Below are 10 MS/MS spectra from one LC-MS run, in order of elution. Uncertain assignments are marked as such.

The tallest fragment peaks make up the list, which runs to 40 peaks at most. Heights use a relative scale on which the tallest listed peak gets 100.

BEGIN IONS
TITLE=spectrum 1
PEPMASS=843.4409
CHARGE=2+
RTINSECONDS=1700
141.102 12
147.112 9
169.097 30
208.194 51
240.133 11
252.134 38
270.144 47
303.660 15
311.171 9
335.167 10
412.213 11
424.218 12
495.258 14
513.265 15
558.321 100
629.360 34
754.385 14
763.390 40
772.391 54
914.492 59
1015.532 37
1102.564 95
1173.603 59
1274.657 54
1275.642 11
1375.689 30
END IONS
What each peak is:
147.112 y1 +K
558.321 y6
629.360 y7 +A
914.492 y10 +AS(fo)V
1015.532 y11 +T
1102.564 y12 +S
1173.603 y13 +A
1274.657 y14 +T
1375.689 y15 +T
240.133 b3 +AAP
311.171 b4 +A
412.213 b5 +T
513.265 b6 +T
772.391 b9 +AST
763.390 y17-H2O++
495.258 b6-H2O
141.102 internal AP-CO
169.097 internal AP
252.134 internal PAT-H2O
270.144 internal PAT
Assignment: AAPATTASTAS(fo)VAPASGVK
Probability: 0.80
Other contenders: AAPATTAST(fo)ASVAPASGVK (confidence 0.05)
Measured neutral mass: 1684.867 Da

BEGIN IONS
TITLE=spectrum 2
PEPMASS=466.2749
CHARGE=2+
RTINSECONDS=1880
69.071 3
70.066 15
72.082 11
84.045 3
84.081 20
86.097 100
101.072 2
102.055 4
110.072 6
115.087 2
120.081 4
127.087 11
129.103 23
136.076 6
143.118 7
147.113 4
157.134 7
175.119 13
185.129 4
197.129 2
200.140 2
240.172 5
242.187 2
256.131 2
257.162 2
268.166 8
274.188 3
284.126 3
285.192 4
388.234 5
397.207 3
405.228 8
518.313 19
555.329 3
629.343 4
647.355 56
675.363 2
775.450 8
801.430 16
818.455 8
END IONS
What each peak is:
175.119 y1 +R
274.188 y2 +V
405.228 y3 +M
518.313 y4 +L
647.355 y5 +E
818.455 y6 +K(carb)
285.192 b2 +IK(carb)
257.162 y2-NH3
629.343 y5-H2O
801.430 y6-NH3
268.166 b2-NH3
397.207 b3-NH3
72.082 imm(V)
84.045 imm(E-H2O)
86.097 imm(L/I)
102.055 imm(E)
Assignment: IK(carb)ELMVR
Probability: 0.55
Other contenders: (carb)-IKELMVR (confidence 0.35)
Measured neutral mass: 930.535 Da

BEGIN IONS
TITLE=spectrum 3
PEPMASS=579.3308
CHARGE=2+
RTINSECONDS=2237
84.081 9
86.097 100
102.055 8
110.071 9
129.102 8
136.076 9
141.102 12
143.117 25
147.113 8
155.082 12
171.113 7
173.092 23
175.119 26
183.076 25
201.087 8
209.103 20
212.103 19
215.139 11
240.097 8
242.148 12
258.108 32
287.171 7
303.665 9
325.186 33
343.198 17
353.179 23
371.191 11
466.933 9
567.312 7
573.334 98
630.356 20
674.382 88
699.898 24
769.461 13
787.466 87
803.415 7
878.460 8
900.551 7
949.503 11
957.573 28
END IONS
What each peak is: none
Assignment: unidentified
Measured neutral mass: 1156.647 Da

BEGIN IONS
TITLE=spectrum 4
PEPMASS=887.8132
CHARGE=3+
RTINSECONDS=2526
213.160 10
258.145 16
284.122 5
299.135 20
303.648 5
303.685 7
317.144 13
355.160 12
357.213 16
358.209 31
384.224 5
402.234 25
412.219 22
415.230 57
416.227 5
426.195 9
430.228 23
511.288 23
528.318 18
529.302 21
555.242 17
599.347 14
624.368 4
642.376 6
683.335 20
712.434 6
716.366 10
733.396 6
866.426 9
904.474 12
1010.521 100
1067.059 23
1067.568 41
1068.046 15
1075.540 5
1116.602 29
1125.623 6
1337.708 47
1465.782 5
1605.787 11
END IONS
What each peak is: none
Assignment: no reliable match
Measured neutral mass: 2660.418 Da

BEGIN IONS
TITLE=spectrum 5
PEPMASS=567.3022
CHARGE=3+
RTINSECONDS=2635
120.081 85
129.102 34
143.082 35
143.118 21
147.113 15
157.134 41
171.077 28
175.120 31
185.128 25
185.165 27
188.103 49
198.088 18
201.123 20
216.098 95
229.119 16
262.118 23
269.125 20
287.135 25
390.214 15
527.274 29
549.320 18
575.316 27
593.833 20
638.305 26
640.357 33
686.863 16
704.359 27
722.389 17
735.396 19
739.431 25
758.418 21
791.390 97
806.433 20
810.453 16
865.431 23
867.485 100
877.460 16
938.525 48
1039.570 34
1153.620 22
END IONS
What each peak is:
147.113 y1 +K
527.274 y3 +H(cam)W
640.357 y4 +L
739.431 y5 +V
810.453 y6 +A
867.485 y7 +G
938.525 y8 +A
1039.570 y9 +T
1153.620 y10 +N
216.098 b2 +NT
287.135 b3 +A
129.102 y1-H2O
198.088 b2-H2O
269.125 b3-H2O
188.103 a2
157.134 internal AI-CO
185.128 internal AI
262.118 internal FN
120.081 imm(F)
Assignment: NTAIFNTAGAVLH(cam)WK
Probability: 0.45
Measured neutral mass: 1698.885 Da

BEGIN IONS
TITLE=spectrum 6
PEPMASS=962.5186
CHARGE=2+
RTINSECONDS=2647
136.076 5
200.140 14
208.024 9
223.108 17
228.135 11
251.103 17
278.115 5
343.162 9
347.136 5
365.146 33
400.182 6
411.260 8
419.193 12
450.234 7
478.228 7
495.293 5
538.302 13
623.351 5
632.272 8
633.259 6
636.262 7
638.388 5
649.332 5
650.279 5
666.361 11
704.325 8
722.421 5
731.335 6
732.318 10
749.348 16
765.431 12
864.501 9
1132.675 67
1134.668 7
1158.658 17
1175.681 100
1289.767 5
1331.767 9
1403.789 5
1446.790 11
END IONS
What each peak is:
538.302 y4
666.361 y5 +Q
765.431 y6 +V
864.501 y7 +V
1175.681 y10 +PTI
1331.767 y12 +GV
1446.790 y13 +D
251.103 b2 +SY
365.146 b3 +N
478.228 b4 +I
650.279 b6 +DG
749.348 b7 +V
649.332 y5-NH3
1158.658 y10-NH3
347.136 b3-H2O
632.272 b6-H2O
633.259 b6-NH3
731.335 b7-H2O
732.318 b7-NH3
223.108 a2
450.234 a4
200.140 internal NI-CO
228.135 internal NI
278.115 internal YN
343.162 internal NID
400.182 internal NIDG
411.260 internal VPTI
638.388 internal PTIVVQ
136.076 imm(Y)
Assignment: SYNIDGVPTIVVQGK(carb)YK
Probability: 0.90
Molecular formula: C87H138N22O27; Bond coverage: 10 of 16; Measured neutral mass: 1923.023 Da

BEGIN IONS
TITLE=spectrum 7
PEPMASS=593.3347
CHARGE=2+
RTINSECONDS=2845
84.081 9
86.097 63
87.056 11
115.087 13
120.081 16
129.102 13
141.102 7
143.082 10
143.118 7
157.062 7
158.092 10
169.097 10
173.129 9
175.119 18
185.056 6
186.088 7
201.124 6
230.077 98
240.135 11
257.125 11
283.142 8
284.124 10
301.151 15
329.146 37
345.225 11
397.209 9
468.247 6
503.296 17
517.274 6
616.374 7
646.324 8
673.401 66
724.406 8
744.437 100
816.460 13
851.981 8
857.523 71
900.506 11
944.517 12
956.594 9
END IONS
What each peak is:
175.119 y1 +R
345.225 y3 +GL
503.296 y5 +SA
616.374 y6 +L
673.401 y7 +G
744.437 y8 +A
857.523 y9 +L
956.594 y10 +V
230.077 b2 +NN(deam)
329.146 b3 +V
158.092 y1-NH3
87.056 a1
301.151 a3
173.129 internal LS-CO
201.124 internal LS
86.097 imm(L/I)
Assignment: NN(deam)VLAGLSAGLR
Probability: 0.60
Other contenders: N(deam)NVLAGLSAGLR (confidence 0.40)
Measured neutral mass: 1184.655 Da

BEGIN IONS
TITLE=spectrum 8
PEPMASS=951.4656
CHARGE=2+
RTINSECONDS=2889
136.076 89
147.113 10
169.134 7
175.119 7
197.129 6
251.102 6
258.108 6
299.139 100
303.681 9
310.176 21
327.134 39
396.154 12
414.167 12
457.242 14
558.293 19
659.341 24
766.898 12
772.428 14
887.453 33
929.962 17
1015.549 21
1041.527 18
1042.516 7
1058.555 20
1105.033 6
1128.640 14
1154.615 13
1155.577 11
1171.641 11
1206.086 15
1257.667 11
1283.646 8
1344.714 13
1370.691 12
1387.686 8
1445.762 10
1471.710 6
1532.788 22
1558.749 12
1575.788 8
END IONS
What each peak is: none
Assignment: not identified
Measured neutral mass: 1900.917 Da

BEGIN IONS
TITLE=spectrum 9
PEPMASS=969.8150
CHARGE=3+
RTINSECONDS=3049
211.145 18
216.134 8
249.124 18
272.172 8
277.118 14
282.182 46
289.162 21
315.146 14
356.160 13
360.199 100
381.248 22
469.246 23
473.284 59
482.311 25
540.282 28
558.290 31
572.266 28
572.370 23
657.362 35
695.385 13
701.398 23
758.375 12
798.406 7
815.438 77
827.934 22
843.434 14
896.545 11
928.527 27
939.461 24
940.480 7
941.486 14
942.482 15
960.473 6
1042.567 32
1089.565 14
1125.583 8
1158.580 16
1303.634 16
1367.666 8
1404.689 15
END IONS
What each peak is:
289.162 y2 +NR
360.199 y3 +A
473.284 y4 +I
701.398 y6 +EV
815.438 y7 +N
928.527 y8 +L
1042.567 y9 +N
1303.634 y11 +NM(ox)
1404.689 y12 +T
277.118 b2 +EF
558.290 b5 +PLA
657.362 b6 +V
843.434 b7 +W
798.406 y7-NH3
758.375 y13-NH3++
356.160 b3-H2O
469.246 b4-H2O
540.282 b5-H2O
249.124 a2
211.145 internal PL
282.182 internal PLA
315.146 internal WQ
381.248 internal PLAV
695.385 internal PLAVWQ
Assignment: EFPLAVWQTGSGTQTNM(ox)NLNEVIANR selected as M+1
Probability: 0.98
Molecular formula: C125H196N36O42S; Bond coverage: 13 of 25; Measured neutral mass: 2906.423 Da (M+1 peak)

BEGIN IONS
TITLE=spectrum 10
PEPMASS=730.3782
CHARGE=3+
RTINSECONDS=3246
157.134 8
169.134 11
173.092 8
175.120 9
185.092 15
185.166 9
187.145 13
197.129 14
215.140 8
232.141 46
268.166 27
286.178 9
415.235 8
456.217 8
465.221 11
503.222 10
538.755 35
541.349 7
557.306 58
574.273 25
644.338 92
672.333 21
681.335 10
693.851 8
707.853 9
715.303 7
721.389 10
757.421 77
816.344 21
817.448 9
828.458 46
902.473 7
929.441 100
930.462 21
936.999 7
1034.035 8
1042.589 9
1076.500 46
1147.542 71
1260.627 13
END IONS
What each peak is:
175.120 y1 +R
232.141 y2 +G
557.306 y5 +PID
644.338 y6 +S
757.421 y7 +L
828.458 y8 +A
1042.589 y10 +LT
503.222 b4
715.303 b6 +PD
816.344 b7 +T
929.441 b8 +L
465.221 b8++
1076.500 b9 +F
538.755 b9++
1147.542 b10 +A
574.273 b10++
1260.627 b11 +L
681.335 b12++ +T
456.217 b8-H2O++
672.333 b12-H2O++
707.853 b13-H2O++
173.092 internal TA
185.092 internal SP
187.145 internal TL-CO
197.129 internal TL-H2O
215.140 internal TL
268.166 internal ALT-H2O
286.178 internal ALT
Assignment: (carb)-SDTRPDTLFALTALSPIDGR
Probability: 0.60
Measured neutral mass: 2188.113 Da

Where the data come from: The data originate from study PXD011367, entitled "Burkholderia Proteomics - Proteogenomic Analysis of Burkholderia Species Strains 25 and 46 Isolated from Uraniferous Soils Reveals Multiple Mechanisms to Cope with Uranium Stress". Sample origin: Burkholderia sp. H5.7(2011). Conditions of this sample: strain: SRS-46; genome: SAMN08567954; material: cells; treatment: untreated (no uranium); dose: 0 µM uranium; time: 1 day; medium: 4 M medium with 0.04% yeast extract. Digestion of the proteins employed trypsin. The instrument was Q Exactive.